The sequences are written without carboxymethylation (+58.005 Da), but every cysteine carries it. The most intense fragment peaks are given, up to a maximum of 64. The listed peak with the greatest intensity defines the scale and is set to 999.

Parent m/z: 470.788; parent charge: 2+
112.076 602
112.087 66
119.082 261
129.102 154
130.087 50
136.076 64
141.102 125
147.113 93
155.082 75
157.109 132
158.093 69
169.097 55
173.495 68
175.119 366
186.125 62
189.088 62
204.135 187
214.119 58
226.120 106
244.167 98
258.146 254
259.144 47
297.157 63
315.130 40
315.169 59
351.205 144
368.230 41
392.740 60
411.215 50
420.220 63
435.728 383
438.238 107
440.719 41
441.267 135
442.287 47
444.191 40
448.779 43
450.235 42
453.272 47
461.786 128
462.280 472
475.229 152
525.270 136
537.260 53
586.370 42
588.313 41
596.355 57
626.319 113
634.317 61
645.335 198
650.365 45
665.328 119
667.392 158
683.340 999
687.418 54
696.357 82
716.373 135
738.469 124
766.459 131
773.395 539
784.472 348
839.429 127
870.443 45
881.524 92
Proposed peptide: RPTLQAVR (confidence 0.99)
Chemical formula: C40H73N15O11
Share of listed intensity explained: 25%
From protein: Rho GTPase-activating protein 12 (ARHGAP12, Q8IWW6)
Residues: 637-644
Fragment matches: y1 = 175.119; y5 = 586.370; y6 = 687.418; y7 = 784.472; y7²⁺ = 392.740; b5 = 596.355; b6 = 667.392; b7 = 766.459; y1-H2O = 157.109; y1-NH3 = 158.093; b6-NH3 = 650.365; a7 = 738.469; precursor-H2O²⁺ = 461.786; precursor-NH3²⁺ = 462.280; Imm-R-NH3 = 112.087
Further peaks fit a co-eluting peptide: APGAGLGQDR/2 at m/z 471.24, with b2 = 169.097; b3 = 226.120; b4 = 297.157; y4 = 475.229; y5 = 588.313; y6 = 645.335; y7 = 716.373; y8 = 773.395; y9 = 870.443

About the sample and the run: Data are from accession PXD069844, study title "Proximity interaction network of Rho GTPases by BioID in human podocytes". The sample derives from Homo sapiens. Recorded for this sample: material: immortalized podocytes, streptavidin pulldown; treatment: BioID bait Rac1; genotype: nucleotide-free mutant. Peptides were generated by digestion with trypsin. Instrument: Orbitrap Fusion.